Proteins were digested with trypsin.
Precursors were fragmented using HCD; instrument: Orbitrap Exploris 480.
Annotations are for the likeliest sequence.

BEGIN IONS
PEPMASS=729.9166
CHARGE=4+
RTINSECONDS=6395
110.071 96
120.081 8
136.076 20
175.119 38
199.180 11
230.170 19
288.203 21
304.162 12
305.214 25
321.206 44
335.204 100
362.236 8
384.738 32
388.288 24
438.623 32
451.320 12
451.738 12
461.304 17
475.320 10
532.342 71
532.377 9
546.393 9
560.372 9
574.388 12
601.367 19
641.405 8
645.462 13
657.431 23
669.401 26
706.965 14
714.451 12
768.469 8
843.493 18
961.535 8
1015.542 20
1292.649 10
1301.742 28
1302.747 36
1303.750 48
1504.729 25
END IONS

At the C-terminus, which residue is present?
R = arginine.

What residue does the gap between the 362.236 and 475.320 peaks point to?
The separation is 113.084, consistent with leucine or isoleucine (L/I) at residue mass 113.084.

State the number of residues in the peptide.
21 residues.

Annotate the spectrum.
175.119 y1 +R, 288.203 y2 +L, 601.367 y5 +AIE, 714.451 y6 +I, 843.493 y7 +E, 1015.542 y9 +GD, 1292.649 y11 +NY, 1504.729 y13 +PD, 362.236 b1 +[+304.2071]-G, 475.320 b2 +I, 532.342 b3 +G, 669.401 b4 +H, 335.204 b4(2+), 768.469 b5 +V, 384.738 b5(2+), 657.431 b7(2+) +IK[+304.2071], 438.623 b7(3+), 706.965 b8(2+) +V, 641.405 a4, 532.377 int(K[+304.2071]V), 546.393 int(IK[+304.2071]), 645.462 int(VIK[+304.2071]), 110.071 Imm-H, 136.076 Imm-Y, 305.214 tag ion

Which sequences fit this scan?
- [+304.2071]-GIGHVIK[+304.2071]VPDNYGDEIAIELR, 99%

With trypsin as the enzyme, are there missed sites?
Yes; the enzyme missed 1, after K7.

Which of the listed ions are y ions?
y1, y2, y5, y6, y7, y9, y11 and y13.

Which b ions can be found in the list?
b1, b2, b3, b4, b5, b7 and b8.